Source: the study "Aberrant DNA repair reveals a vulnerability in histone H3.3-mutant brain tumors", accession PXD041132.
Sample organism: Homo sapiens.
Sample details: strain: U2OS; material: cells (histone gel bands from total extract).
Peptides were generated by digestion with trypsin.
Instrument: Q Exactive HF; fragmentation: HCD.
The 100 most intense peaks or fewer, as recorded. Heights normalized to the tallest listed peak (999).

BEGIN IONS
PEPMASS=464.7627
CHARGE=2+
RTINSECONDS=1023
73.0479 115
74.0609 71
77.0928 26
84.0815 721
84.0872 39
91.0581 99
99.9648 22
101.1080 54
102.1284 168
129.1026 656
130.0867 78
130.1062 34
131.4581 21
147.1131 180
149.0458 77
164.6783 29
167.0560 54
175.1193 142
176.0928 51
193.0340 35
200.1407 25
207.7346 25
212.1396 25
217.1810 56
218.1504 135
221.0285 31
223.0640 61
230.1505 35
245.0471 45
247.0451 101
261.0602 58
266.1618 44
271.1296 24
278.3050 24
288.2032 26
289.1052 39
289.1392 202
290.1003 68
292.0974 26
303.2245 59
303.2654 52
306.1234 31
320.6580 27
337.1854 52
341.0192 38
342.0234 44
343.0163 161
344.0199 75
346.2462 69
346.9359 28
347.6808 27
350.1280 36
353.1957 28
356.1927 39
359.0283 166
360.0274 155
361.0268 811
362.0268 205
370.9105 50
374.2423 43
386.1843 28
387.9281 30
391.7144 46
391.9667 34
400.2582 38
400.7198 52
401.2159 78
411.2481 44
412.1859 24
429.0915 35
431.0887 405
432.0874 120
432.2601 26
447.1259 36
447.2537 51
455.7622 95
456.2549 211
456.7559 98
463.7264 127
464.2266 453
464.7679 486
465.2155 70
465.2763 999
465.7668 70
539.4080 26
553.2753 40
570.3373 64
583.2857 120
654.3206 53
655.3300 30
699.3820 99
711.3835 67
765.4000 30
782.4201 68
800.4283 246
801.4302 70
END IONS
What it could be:
- KTESHKAK (prob. 99%)
Molecular formula: C39H69N13O13; Calculated mass: 927.5138 Da; Error: -3.2 ppm; Backbone bonds with an ion: 6 of 7; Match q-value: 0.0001; Source protein: Histone H2A type 2-C (H2AC20, Q16777); Residues: 120-127; Taxon: Homo sapiens; Order not shown by the fragments: S4-H5
Marked peaks: 74.0609 (immonium T), 84.0815 (immonium K-NH3), 101.1080 (a1), 129.1026 (y1-H2O), 130.0867 (y1-NH3), 130.1062 (y1-H2O isotope), 147.1131 (y1), 200.1407 (y2-H2O), 212.1396 (b2-H2O), 218.1504 (y2), 230.1505 (b2), 346.2462 (y3), 347.6808 (b6-NH3(2+)), 353.1957 (int(SHK)), 356.1927 (b6(2+)), 391.7144 (b7(2+)), 400.7198 (y7(2+)), 455.7622 (prec-H2O(2+)), 456.2549 (prec-NH3(2+)), 456.7559 (prec-NH3(2+) isotope), 464.7679 (prec(2+)), 570.3373 (y5), 583.2857 (b5), 699.3820 (y6), 711.3835 (b6), 765.4000 (b7-NH3), 782.4201 (b7), 800.4283 (y7), 801.4302 (y7 isotope)